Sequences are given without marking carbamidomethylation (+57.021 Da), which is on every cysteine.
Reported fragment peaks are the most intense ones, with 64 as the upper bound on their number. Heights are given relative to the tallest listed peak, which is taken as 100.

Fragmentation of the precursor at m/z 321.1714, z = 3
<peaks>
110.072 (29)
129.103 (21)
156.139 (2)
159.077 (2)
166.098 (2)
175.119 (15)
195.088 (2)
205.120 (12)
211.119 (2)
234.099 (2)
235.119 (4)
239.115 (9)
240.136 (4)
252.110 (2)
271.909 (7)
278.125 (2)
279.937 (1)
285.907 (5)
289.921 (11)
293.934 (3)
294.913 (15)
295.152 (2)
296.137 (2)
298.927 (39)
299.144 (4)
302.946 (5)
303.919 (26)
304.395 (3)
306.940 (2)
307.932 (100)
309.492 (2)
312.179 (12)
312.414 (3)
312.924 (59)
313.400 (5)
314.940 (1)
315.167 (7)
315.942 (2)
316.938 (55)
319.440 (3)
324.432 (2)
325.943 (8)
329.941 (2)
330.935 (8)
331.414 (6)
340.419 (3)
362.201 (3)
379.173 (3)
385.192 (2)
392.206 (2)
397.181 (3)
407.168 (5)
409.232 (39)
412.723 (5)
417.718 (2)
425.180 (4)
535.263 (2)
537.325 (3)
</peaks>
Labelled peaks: 110.072 imm. H, 175.119 y1+, 205.120 y3++, 211.119 a2+, 239.115 b2+, 278.125 b3-H2O+, 295.152 y2-NH3+, 296.137 b3+, 312.179 y2+, 315.167 parent-H2O+++, 362.201 y6++, 385.192 b7-H2O++, 392.206 y3-NH3+, 397.181 a4+, 407.168 b4-H2O+, 409.232 y3+, 412.723 y7++, 425.180 b4+, 535.263 b5-H2O+, 537.325 y4+
Top hit: HTGEKPHR [near certain, 99%]
Mass error: +3.5 ppm | Observed mass: 960.492 Da | Residues whose order the peaks leave open: none

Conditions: organism=Homo sapiens. The spectra were recorded with HCD fragmentation.